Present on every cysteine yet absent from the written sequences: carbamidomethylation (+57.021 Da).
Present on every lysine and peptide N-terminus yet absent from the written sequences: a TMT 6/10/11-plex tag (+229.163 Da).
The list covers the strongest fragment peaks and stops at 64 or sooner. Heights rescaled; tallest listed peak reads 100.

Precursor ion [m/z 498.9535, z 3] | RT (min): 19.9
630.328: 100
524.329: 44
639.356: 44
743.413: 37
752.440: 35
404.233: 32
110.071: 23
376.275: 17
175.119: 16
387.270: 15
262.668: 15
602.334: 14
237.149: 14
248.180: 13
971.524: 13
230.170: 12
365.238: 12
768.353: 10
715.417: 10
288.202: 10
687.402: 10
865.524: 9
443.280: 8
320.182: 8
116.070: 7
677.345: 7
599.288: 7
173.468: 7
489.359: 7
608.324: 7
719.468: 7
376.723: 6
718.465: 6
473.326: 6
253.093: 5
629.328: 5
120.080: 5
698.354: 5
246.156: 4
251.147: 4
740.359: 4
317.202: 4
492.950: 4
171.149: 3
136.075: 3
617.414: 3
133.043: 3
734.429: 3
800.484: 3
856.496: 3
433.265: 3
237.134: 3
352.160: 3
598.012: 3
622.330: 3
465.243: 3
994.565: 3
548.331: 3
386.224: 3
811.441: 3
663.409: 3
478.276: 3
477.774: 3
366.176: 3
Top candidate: SSPEILDHVIR
ID confidence: 0.99
Modified residues: only the fixed ones | Chemical formula: C63[13C]4H112N17[15N]O20 | Theoretical neutral mass: 1493.8405 Da | Error: -1.2 ppm | Bond coverage: 10 of 10 | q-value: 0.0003
Ion assignments: b4 at 630.328, y4 at 524.329, y5 at 639.356, b5 at 743.413, y6 at 752.440, b2 at 404.233, imm H at 110.071, y1 at 175.119, y3 at 387.270, y4^2+ at 262.668, a4 at 602.334, b7 at 971.524, cleaved tag at 230.170, a5 at 715.417, y2 at 288.202, y7 at 865.524, y5^2+ at 320.182, y6^2+ at 376.723, DH internal at 253.093, b1 at 317.202, prec-18^3+ at 492.950, y6-18 at 734.429, b6 at 856.496, y7^2+ at 433.265, HV internal at 237.134, DHV internal at 352.160, y5-17 at 622.330, LDHV internal at 465.243, y8 at 994.565, b2-18 at 386.224, LDH internal at 366.176

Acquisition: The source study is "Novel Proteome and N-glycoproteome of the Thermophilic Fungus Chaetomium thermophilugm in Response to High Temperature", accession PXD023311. The sample was taken from Thermochaetoides thermophila. The protease here was trypsin. Spectra were acquired by HCD fragmentation; the instrument was Q Exactive Plus.